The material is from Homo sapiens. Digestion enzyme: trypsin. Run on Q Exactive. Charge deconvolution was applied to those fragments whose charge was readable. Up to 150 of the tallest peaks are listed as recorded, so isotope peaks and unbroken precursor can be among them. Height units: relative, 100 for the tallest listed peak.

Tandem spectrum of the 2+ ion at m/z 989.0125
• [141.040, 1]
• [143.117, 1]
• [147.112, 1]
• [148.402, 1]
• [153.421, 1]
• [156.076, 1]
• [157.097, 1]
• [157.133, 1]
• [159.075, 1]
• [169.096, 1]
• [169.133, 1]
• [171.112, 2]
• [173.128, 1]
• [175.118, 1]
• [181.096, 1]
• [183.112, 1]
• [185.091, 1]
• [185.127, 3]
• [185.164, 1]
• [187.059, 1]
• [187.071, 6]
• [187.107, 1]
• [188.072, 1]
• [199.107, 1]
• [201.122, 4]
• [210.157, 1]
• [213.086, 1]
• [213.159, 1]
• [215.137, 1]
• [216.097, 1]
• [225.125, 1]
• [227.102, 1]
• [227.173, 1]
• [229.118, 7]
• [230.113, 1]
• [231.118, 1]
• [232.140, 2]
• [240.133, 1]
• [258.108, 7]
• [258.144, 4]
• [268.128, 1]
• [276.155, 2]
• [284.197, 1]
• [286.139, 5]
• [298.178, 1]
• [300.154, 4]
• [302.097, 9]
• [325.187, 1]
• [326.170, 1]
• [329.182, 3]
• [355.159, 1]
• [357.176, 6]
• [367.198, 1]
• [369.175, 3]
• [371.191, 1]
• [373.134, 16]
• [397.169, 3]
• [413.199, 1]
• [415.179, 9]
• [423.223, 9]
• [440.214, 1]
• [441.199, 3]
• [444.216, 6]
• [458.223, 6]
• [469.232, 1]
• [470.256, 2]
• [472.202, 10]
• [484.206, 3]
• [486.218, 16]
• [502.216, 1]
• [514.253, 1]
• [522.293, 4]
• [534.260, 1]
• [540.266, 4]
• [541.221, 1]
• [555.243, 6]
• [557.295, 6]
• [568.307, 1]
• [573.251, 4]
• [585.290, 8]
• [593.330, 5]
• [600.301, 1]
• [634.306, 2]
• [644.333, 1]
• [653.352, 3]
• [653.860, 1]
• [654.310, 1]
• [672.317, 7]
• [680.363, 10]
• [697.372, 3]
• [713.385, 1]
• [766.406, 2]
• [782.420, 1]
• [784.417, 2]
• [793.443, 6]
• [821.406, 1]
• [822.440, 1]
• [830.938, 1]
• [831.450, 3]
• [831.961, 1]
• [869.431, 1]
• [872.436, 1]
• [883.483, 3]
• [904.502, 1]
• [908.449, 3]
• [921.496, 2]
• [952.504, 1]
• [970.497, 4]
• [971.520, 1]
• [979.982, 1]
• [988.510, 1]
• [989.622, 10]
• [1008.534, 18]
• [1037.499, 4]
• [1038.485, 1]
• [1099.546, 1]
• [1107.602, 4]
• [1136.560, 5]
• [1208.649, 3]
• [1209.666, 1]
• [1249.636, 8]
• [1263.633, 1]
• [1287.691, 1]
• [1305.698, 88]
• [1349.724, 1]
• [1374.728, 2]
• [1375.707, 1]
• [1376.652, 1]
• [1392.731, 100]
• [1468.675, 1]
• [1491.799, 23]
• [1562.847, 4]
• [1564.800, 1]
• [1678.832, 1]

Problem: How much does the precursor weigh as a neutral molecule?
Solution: It is 1976.010 Da, since (m/z − 1.00728) × 2 gives that value.

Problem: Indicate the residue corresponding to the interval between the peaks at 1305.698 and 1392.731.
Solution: The spacing of 87.033 matches serine (S), whose residue mass is 87.032.

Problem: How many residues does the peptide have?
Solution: Residue count: 19.

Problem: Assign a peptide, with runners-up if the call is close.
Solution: LDADAVSPTVSQLSAVFEK
Reliability: 0.99

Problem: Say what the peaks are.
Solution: [(147.112, "y1"), (276.155, "y2"), (423.223, "y3"), (522.293, "y4"), (593.330, "y5"), (680.363, "y6"), (793.443, "y7"), (921.496, "y8"), (1008.534, "y9"), (1107.602, "y10"), (1208.649, "y11"), (1305.698, "y12"), (653.352, "y12 2+"), (1392.731, "y13"), (1491.799, "y14"), (1562.847, "y15"), (229.118, "b2"), (300.154, "b3"), (415.179, "b4"), (486.218, "b5"), (585.290, "b6"), (672.317, "b7"), (258.144, "y2-H2O"), (1287.691, "y12-H2O"), (1374.728, "y13-H2O"), (1375.707, "y13-NH3"), (397.169, "b4-H2O"), (654.310, "b7-H2O"), (201.122, "a2"), (458.223, "a5"), (557.295, "a6"), (143.117, "int(AV-CO)"), (157.097, "int(SP-CO)"), (159.075, "int(SA)"), (169.096, "int(VS-H2O)"), (171.112, "int(AV)"), (181.096, "int(PT-H2O)"), (185.091, "int(SP)"), (187.071, "int(DA)"), (187.107, "int(VS)"), (199.107, "int(PT)"), (216.097, "int(SQ)"), (258.108, "int(ADA)"), (286.139, "int(DAV)"), (298.178, "int(PTV)"), (302.097, "int(DAD)"), (329.182, "int(SQL)"), (357.176, "int(ADAV)"), (373.134, "int(DADA)"), (188.072, "int(DA) isotope"), (653.860, "y12 2+ isotope")]

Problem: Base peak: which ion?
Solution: m/z 1392.731: y13, the last 13 residues (SPTVSQLSAVFEK), charge 1+.